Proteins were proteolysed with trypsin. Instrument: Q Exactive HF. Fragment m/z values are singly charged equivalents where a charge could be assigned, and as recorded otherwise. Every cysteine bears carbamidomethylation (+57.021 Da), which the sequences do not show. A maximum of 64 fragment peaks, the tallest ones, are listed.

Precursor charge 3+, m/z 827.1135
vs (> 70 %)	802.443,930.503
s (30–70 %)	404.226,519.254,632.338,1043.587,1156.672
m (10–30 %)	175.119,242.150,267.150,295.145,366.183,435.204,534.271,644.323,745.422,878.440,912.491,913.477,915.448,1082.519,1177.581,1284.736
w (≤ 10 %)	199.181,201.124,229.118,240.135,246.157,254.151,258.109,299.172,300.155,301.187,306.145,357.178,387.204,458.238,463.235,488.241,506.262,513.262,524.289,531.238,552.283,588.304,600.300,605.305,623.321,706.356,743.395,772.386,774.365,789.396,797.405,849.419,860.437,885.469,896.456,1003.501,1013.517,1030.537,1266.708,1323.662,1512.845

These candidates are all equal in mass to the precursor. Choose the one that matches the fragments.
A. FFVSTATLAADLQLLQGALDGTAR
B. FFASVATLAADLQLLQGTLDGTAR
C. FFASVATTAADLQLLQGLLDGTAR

C

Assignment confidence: confident
Explained peaks:
175.119  y1
201.124  internal DL-CO
229.118  internal DL
242.150  internal LQ
246.157  y2
258.109  internal AAD
267.150  a2
295.145  b2
299.172  internal LQG
300.155  internal ADL
306.145  internal FAS
357.178  internal DLQ
366.183  b3
387.204  y4-NH3
404.226  y4
435.204  b4-H2O
519.254  y5
524.289  a5
534.271  b5-H2O
552.283  b5
605.305  b6-H2O
623.321  b6
632.338  y6
706.356  b7-H2O
745.422  y7
802.443  y8
878.440  b9-H2O
896.456  b9
912.491  y9-H2O
913.477  y9-NH3
930.503  y9
1043.587  y10
1082.519  b11
1156.672  y11
1177.581  b12-H2O
1284.736  y12
1323.662  b13
1512.845  y14